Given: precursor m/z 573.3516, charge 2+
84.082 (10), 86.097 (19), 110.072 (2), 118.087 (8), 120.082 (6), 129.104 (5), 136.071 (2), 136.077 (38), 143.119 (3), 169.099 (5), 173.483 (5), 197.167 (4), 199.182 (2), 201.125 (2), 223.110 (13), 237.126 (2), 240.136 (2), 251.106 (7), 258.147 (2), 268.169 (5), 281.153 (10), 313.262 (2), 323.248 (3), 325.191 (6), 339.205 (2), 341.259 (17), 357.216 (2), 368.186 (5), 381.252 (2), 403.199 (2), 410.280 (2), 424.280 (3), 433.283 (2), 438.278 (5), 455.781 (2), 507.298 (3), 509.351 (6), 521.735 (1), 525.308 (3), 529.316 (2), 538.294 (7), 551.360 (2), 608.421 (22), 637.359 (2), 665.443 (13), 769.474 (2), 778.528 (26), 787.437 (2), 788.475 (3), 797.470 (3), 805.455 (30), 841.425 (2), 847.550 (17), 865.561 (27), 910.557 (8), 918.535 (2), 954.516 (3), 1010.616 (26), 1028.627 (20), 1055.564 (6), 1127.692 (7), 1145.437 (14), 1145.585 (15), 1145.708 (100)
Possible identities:
1. KVLPAVGISYV: firm, 99%
PTMs: none
Elemental formula: C55H92N12O14
Precursor error: +2.7 ppm
Cleavages seen: 8 of 10
Source protein: Mitochondrial adenyl nucleotide antiporter SLC25A24 (SLC25A24, Q6NUK1)
Residues: 453-463
Taxon: Homo sapiens
Assigned peaks: 1145.708 [prec], 136.077 [immonium Y], 805.455 [y8], 865.561 [b9], 1010.616 [b10-H2O], 778.528 [b8], 608.421 [b6], 1028.627 [b10], 86.097 [immonium L/I], 847.550 [b9-H2O], 341.259 [b3], 223.110 [internal-SY-CO], 665.443 [b7], 84.082 [immonium K-NH3], 281.153 [y2], 118.087 [y1], 538.294 [y5], 251.106 [internal-SY], 325.191 [internal-PAVG], 509.351 [b5], 368.186 [y3], 169.099 [internal-PA], 268.169 [internal-PAV], 438.278 [internal-PAVGI], 424.280 [b9-H2O++], 525.308 [internal-PAVGIS], 323.248 [b3-H2O], 433.283 [b9++], 240.136 [internal-GIS-H2O], 637.359 [y6], 258.147 [internal-GIS], 313.262 [a3], 201.125 [internal-IS], 357.216 [internal-VGIS], 918.535 [y9], 381.252 [b8-NH3++]

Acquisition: The sample material stems from Homo sapiens. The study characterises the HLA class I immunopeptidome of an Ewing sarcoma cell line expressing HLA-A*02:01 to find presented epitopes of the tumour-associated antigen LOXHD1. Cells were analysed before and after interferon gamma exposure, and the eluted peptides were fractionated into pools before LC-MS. Sample details: run type: fraction series; strain: SK-N-MC expressing HLA-A*02:01; material: cells; health: Ewing sarcoma; treatment: untreated; extract: HLA class I peptides (bb7.2 immunoprecipitation); fraction: 4. No protease step here; the peptides were measured undigested. Measurements were performed with Orbitrap Fusion as the instrument.